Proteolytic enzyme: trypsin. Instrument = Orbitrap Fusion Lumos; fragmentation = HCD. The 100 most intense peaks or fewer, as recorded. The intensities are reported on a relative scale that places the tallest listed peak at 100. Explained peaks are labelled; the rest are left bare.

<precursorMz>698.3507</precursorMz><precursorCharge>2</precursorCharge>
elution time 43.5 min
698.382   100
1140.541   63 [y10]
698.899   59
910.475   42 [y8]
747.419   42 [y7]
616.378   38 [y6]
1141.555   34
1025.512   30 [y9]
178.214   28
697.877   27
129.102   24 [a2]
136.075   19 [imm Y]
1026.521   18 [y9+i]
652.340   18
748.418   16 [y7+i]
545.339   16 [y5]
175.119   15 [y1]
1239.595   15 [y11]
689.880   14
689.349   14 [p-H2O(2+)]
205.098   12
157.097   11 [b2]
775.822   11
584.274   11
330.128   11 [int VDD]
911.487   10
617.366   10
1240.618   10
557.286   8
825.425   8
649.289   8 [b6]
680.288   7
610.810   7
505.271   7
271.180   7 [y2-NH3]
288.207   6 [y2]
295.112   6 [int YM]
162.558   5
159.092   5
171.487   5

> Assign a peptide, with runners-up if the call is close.
1) GVVDDYMAASVIR (confidence 0.99)

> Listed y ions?
y1, y2, y5, y6, y7, y8, y9, y10 and y11.

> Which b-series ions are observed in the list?
b2 and b6.